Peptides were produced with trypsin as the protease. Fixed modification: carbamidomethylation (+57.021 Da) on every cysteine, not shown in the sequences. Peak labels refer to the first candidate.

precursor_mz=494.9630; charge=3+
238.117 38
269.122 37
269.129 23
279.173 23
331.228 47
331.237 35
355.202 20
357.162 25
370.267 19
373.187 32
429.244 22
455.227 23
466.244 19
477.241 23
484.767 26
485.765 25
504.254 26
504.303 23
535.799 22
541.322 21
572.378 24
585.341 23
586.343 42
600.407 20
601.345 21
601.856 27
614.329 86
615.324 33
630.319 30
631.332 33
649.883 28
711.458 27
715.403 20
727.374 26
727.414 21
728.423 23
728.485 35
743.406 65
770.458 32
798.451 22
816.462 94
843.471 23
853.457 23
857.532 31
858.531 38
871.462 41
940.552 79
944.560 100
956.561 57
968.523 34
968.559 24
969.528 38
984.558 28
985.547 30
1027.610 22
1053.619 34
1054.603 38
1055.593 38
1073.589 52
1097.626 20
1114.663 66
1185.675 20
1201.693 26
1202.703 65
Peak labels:
ion	m/z
y3	331.237
y5	572.378
y11++	601.345
y12++	649.883
y6-NH3	711.458
y6	728.485
y7	857.532
y8	944.560
y10-NH3	1097.626
y10	1114.663
y11	1201.693
Potential peptides:
1) ALPSAVSERIQLAK | 99%
Formula: C65H115N19O20 | Theoretical neutral mass: 1481.8566 Da | Precursor error: +7.1 ppm | Explained intensity: 19% | Bonds covered: 8 of 13 | Neutral mass: 1481.867 Da | Order not fixed by the main ion series: A1-L2, A5-V6, I10-Q11, L12-K14